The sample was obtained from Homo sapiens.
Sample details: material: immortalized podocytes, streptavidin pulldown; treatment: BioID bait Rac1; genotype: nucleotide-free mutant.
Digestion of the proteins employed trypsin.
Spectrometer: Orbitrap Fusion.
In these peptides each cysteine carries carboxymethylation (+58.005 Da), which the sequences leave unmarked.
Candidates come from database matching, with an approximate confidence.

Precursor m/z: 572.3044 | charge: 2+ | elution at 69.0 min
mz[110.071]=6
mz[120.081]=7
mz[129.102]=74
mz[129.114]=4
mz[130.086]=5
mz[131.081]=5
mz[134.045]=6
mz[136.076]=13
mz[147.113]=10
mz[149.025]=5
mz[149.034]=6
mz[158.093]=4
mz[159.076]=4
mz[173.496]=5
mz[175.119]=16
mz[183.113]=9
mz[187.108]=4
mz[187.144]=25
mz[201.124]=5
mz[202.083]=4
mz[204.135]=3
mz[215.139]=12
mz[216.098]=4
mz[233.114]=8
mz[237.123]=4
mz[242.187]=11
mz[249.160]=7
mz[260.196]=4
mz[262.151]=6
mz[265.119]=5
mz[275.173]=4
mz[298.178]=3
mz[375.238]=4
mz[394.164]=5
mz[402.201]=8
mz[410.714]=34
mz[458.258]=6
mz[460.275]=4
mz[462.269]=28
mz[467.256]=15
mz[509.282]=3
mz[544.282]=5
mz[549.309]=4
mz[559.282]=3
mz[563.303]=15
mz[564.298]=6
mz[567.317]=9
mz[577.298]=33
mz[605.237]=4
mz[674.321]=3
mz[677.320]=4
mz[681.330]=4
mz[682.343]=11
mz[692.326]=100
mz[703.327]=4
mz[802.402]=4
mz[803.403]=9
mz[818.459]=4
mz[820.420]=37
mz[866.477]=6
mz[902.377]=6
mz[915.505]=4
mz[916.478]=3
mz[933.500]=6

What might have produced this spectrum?
#1 [Gln->pyro-Glu]-QVLKDDSLSR - confident

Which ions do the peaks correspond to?
y6 692.326, y7 820.420, y7 2+ 410.714, y5 577.298, y4 462.269, y1 175.119, y8 2+ 467.256, p-H2O 2+ 563.303, b6 682.343, internal LK 242.187, b5 567.317, a2 183.113, y7-NH3 2+ 402.201, y2 262.151, y8 933.500, internal SL 201.124, y7-H2O 802.402, imm. R 129.114, y3 375.238, b5-H2O 549.309, y1-NH3 158.093, y6-H2O 674.321, y8-NH3 916.478, y5-H2O 559.282

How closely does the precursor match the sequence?
Calc. m/z 572.3039, error +1.0 ppm.

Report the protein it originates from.
Inner nuclear membrane protein Man1 (LEMD3, Q9Y2U8), residues 274 to 283.

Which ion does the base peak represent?
The peak at m/z 692.326 comes from y6, that is, the last 6 residues (DDSLSR), charge 1+.